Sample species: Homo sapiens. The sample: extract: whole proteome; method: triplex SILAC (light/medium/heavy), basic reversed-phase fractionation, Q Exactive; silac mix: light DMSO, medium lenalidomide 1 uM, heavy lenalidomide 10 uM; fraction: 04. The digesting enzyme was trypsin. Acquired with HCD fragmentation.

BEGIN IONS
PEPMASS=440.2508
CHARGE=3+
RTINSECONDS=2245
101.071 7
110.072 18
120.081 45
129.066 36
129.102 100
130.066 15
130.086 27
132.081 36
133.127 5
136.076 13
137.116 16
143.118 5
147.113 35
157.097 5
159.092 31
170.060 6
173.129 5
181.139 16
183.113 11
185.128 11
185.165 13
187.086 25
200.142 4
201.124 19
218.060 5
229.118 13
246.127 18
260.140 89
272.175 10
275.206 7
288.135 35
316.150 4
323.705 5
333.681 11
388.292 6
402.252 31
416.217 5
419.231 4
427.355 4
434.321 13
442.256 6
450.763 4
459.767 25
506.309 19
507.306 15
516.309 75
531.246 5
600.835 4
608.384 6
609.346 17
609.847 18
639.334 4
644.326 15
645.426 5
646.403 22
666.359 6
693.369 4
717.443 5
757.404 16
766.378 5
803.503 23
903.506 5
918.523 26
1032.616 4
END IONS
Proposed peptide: TWLDSAKEIKK [0.99]
Formula: C60H99N15O18
Calculated monoisotopic mass: 1317.7293 Da
Precursor mass error: +1.0 ppm
Matched intensity: 56%
From protein: Protein 4.1 (EPB41, P11171)
Location: 263-273
Organism: Homo sapiens
Order not shown by the fragments: S5-A6, K7-E8
Peaks accounted for: y1 (147.113), y2 (275.206), y3 (388.292), y5 (645.426), y7 (803.503), y7^2 (402.252), y8 (918.523), y8^2 (459.767), y9^2 (516.309), y10^2 (609.346), b2 (288.135), y1-H2O (129.102), y1-NH3 (130.086), y8-H2O^2 (450.763), y9-H2O^2 (507.306), y10-NH3^2 (600.835), a2 (260.140), LD-CO internal (201.124), LD internal (229.118), LDS internal (316.150), SAKE internal (416.217), Imm-W (159.092), y10^2 isotope (609.847)